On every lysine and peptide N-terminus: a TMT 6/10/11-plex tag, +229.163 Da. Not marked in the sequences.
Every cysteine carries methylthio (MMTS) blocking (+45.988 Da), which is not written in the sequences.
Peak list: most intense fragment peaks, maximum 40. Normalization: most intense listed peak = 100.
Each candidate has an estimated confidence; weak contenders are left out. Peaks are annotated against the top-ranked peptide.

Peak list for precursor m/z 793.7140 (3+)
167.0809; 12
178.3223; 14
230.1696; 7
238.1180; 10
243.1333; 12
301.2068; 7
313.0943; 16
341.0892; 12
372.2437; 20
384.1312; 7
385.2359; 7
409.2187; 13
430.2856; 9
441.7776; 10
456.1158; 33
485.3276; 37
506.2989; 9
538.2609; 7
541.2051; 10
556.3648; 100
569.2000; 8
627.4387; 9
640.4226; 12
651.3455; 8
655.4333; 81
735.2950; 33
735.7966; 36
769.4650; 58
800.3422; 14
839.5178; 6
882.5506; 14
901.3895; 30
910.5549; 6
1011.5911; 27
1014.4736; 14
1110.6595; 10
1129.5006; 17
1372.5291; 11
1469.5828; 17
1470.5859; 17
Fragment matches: b4 (556.3648), b5 (655.4333), b3 (485.3276), y11^2+i (735.7966), PY(ph)D internal (456.1158), y11^2 (735.2950), y7 (901.3895), b2 (372.2437), y11+i (1470.5859), y9 (1129.5006), y11 (1469.5828), PY(ph)-CO internal (313.0943), y8 (1014.4736), y6 (800.3422), y3 (409.2187), LE internal (243.1333), PY(ph) internal (341.0892), y10 (1372.5291), a5 (627.4387), PY(ph)DI internal (569.2000), y5 (651.3455), y4 (538.2609), whole tag (230.1696), b1 (301.2068), b8 (910.5549), b7 (839.5178)
Matches:
- AAIAVPSAPY(ph)DITCLESFR	firm
PTMs: phosphorylation on Y10
Formula: C100[13C]4H165N23[15N]O33PS2
Mass error: -2.2 ppm
Explained intensity: 73%
Backbone bonds with an ion: 15 of 18
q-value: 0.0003
Observed mass: 2378.120 Da
Residues whose order the peaks leave open: P6-S7, S17-R19

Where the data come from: The analysed material came from Mus musculus. The sample: strain: C57BL/6J; material: quadriceps muscle; extract: TiO2 phosphopeptide enrichment (acetyl-lysine flow-through); sex: female; mixed groups: young, aged, aged + Corylin, pooled reference. Protease for the digest: trypsin. The peptides were measured on Orbitrap Fusion Lumos.